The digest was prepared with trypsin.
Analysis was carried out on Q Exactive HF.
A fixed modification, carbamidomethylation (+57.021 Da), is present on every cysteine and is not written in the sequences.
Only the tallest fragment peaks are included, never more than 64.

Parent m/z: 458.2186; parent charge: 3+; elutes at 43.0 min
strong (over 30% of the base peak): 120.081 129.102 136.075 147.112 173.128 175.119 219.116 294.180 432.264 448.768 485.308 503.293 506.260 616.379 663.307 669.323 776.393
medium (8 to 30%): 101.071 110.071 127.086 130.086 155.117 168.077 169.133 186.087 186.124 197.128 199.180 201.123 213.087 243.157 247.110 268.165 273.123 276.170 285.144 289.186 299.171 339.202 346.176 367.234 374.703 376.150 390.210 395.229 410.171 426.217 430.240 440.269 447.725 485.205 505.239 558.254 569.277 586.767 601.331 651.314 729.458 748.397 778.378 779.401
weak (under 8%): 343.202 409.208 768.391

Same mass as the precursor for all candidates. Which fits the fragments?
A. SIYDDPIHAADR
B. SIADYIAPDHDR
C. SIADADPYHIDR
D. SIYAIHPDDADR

A - SIYDDPIHAADR. Matched b and y ions: 8 for A, 3 for B, 3 for C and 4 for D.

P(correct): 90%
Peak labels: {"y1": 175.119, "y5": 569.277, "y5++": 285.144, "y7++": 390.210, "y8++": 447.725, "y9++": 505.239, "y10++": 586.767, "b2": 201.123, "y2-NH3": 273.123, "b3-H2O": 346.176, "a2": 173.128, "imm. H": 110.071, "imm. Y": 136.075}
Probable co-eluting peptide: FTREEIIPVAAK (3+, m/z 458.60): y1 147.112, y3 289.186, y5 485.308, b5 663.307, b6 776.393